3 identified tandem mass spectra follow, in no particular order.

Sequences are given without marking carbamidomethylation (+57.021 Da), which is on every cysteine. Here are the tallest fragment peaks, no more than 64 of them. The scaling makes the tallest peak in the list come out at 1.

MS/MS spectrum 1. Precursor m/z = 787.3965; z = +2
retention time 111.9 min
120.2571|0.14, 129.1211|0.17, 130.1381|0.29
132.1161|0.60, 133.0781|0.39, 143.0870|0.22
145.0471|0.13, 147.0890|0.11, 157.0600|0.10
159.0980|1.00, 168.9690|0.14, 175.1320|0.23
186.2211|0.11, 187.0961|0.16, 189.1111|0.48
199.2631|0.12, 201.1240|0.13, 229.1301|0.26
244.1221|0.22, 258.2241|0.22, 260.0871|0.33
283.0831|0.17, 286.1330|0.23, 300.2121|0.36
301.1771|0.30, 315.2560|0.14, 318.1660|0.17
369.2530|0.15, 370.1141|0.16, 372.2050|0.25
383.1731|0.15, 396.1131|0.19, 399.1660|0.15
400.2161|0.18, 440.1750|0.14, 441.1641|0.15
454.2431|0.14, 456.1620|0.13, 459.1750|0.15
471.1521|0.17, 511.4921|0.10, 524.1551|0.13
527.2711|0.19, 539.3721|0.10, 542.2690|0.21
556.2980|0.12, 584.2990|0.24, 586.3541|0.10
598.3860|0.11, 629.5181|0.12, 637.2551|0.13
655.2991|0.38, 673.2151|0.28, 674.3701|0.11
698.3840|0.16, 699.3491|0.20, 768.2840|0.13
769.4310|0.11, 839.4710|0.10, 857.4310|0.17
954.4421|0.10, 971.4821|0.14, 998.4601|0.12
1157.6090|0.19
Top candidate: SGDAGATLLANWVEGL (0.90)
Annotated peaks: {"b3": 260.0871, "y3": 318.1660, "b6-H2O": 441.1641, "b6": 459.1750, "b8-H2O": 655.2991, "y6-H2O": 699.3491, "b10": 857.4310, "b11-NH3": 954.4421, "b11": 971.4821}

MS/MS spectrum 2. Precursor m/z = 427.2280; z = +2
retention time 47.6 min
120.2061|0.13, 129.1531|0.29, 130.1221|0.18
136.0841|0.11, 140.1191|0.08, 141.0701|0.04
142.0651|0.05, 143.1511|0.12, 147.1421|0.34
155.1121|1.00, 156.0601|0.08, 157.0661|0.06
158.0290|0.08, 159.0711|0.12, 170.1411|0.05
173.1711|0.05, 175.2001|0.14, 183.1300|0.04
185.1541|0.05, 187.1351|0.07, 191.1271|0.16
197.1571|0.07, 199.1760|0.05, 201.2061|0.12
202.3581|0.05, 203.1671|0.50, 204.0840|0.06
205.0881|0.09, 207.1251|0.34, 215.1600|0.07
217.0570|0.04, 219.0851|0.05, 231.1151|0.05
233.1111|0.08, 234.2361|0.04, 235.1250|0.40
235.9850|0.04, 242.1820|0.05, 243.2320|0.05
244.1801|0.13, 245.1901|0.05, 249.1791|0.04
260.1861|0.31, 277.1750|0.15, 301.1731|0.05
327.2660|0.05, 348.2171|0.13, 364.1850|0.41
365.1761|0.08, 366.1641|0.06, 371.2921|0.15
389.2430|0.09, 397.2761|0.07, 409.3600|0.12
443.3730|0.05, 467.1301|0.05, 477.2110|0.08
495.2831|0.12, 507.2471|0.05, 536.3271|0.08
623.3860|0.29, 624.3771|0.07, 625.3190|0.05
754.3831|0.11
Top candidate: VMSFEIK (0.90)
Annotated peaks: {"b2": 231.1151, "y2-H2O": 242.1820, "y3": 389.2430, "y4": 536.3271, "y6": 754.3831}

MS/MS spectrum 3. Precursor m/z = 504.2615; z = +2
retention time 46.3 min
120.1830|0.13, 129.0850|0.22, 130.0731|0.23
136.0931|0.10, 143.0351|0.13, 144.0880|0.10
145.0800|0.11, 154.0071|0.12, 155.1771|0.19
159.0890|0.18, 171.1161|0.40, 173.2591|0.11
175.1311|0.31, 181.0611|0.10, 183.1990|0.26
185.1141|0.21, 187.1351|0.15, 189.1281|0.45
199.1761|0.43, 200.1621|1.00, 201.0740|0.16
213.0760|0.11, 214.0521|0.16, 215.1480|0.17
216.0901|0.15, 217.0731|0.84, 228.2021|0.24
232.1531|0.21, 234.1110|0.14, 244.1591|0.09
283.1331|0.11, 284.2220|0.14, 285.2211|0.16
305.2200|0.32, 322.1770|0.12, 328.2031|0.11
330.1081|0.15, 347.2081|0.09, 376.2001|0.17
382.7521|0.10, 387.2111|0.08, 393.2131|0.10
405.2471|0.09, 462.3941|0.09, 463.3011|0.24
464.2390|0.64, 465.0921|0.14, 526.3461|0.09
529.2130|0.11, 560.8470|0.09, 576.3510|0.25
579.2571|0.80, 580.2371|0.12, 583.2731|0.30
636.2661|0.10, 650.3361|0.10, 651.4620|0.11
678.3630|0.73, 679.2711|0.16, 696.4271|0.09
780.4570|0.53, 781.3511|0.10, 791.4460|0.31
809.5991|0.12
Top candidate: SEIVDAAFR (0.90)
Annotated peaks: {"y2": 322.1770, "y3-NH3": 376.2001, "y7-H2O++": 387.2111, "y3": 393.2131, "y6": 678.3630, "y7": 791.4460}

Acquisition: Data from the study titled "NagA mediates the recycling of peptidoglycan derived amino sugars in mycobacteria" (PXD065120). Sample species: Mycolicibacterium smegmatis. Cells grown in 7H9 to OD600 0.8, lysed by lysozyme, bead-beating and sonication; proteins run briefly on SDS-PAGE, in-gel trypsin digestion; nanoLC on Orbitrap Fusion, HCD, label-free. The sample was digested using trypsin. Spectrometer: Orbitrap Fusion.